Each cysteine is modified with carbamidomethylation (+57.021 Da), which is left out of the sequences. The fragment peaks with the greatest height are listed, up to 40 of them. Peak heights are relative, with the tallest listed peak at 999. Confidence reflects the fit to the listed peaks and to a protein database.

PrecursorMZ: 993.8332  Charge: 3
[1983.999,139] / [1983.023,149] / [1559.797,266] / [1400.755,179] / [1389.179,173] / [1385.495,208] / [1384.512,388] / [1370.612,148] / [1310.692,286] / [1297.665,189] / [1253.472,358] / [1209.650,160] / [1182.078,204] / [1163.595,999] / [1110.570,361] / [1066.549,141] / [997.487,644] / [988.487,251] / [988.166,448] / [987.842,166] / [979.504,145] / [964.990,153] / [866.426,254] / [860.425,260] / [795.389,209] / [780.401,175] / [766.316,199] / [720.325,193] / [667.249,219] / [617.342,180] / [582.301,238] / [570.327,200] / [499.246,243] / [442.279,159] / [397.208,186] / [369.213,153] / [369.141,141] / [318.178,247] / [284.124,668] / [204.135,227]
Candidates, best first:
* EEQYN(+0.98)STYRVVSVLTVLHQDWLNGK (0.85)
Calculated monoisotopic mass: 2978.4774 Da
Precursor error: +0.1 ppm
Intensity explained: 41%
Identified fragments:
204.135 → y2
318.178 → y3
369.141 → b3-H2O
442.279 → internal RVVS
499.246 → y8++
617.342 → y5
720.325 → b12-H2O++
860.425 → y7
987.842 → prec-H2O+++
988.166 → prec-NH3+++
997.487 → y8
1110.570 → y9
1182.078 → b20++
1209.650 → y10
1310.692 → y11
1370.612 → b11
1983.023 → b17

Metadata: The biological material was derived from Homo sapiens. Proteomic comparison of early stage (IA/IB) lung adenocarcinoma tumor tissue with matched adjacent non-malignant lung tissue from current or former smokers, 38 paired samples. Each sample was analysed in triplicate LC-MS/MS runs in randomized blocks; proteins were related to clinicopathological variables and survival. Recorded for this sample: material: lung tissue; clinical group: lung adenocarcinoma tumor; method: nanoLC-MS/MS, Q Exactive Plus, data-dependent, label-free. The protein sample was treated with trypsin for digestion. Ions fragmented via HCD.